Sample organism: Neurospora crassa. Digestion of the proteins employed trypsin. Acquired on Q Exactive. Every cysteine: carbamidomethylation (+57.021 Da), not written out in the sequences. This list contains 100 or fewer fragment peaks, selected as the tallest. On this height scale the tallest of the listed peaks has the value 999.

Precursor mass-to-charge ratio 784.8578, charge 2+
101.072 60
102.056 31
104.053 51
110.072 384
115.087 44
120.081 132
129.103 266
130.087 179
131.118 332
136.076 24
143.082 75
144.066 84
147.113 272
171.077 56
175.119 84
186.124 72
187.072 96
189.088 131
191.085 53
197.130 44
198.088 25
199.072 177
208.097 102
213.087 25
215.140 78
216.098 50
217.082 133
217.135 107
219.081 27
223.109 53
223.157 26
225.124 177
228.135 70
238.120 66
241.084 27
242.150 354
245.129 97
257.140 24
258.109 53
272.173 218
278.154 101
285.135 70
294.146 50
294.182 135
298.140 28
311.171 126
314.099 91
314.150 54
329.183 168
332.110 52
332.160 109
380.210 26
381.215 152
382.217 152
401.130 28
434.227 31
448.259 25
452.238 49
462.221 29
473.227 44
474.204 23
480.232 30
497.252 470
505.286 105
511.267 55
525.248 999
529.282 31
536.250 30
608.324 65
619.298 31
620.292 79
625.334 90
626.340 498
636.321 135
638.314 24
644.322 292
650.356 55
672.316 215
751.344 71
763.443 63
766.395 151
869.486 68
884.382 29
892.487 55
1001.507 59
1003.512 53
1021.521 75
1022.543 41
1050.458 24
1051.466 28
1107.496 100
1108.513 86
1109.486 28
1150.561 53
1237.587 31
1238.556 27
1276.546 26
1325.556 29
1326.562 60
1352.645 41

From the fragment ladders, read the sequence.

The precursor is at m/z 784.8578, its charge is 2+, and its neutral mass is 1567.701 Da.

Take water plus a proton (19.018) as the start and read the y series from the C-terminus:
y1 147.113: +128.095 = K
y2 294.182: +147.069 = F
y? 650.356: +356.174 = a gap, not read here
y? 763.443: +113.087 = L/I
y? 892.487: +129.044 = E
y? 1021.521: +129.034 = E
y? 1150.561: +129.040 = E
y? 1237.587: +87.026 = S
Gap from the last y ion to MH+: 331.12 = a gap, not read here

b ladder from the N-terminus, baseline proton = 1.007:
b2 217.082: +216.075 = a gap, perhaps D + T, or E + S
b3 332.110: +115.028 = D

Partial sequence: {216.075}DSEEEL{356.174}FK. I and L are not distinguished.

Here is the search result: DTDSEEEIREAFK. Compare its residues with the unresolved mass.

Gap 216.075 -> DT (216.075)
Gap 356.174 -> REA (356.181)
Whole peptide: calculated 1567.700 Da, measured 1567.701.

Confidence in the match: 99%
Matched peaks: 147.113 is y1 +K, 294.182 is y2 +F, 650.356 is y5 +REA, 763.443 is y6 +I, 892.487 is y7 +E, 1021.521 is y8 +E, 511.267 is y8 2+, 1150.561 is y9 +E, 1237.587 is y10 +S, 619.298 is y10 2+, 1352.645 is y11 +D, 217.082 is b2 +DT, 332.110 is b3 +D, 129.103 is y1-H2O, 130.087 is y1-NH3, 1003.512 is y8-H2O, 199.072 is b2-H2O, 314.099 is b3-H2O, 401.130 is b4-H2O, 189.088 is a2, 102.056 is immonium E, 120.081 is immonium F